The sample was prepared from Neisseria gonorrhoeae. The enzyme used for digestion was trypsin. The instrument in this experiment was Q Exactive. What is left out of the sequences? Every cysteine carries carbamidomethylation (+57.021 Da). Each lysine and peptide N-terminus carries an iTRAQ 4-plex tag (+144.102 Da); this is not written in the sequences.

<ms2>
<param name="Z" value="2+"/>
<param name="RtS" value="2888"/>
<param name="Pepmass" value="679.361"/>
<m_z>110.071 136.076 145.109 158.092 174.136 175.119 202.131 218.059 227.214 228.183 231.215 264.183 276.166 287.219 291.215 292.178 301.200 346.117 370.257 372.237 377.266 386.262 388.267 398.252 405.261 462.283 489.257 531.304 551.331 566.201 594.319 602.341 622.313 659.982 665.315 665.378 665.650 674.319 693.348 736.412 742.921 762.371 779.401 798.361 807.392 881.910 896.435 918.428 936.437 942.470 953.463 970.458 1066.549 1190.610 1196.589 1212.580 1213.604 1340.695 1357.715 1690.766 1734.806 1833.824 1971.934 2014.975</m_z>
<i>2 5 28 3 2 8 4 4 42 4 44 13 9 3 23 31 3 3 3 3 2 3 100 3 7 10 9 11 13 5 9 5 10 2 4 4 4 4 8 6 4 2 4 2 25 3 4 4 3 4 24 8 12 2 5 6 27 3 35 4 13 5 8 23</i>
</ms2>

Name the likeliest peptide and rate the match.
FIGCANYPK
Confidence in the match: secure

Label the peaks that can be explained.
388.267 = y2, 1357.715 = precursor, 292.178 = b1, 145.109 = tag ion, 807.392 = b6, 953.463 = y7, 291.215 = y1, 551.331 = y3, 264.183 = a1, 1066.549 = y8, 622.313 = b4, 462.283 = b3, 594.319 = a4, 693.348 = b5, 970.458 = b7, 405.261 = b2, 736.412 = y5, 136.076 = immonium Y, 665.378 = y4, 779.401 = a6, 218.059 = int(GC), 896.435 = y6, 936.437 = y7-NH3, 346.117 = int(CAN), 370.257 = y2-H2O, 377.266 = a2

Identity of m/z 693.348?
What appears at m/z 693.348 is b5, namely the first 5 residues (FIGCA), charge 1+.

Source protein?
DNA topoisomerase 1 (topA, A0AB74E9J4), residues 662 to 670.

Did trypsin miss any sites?
Missed cleavages: none.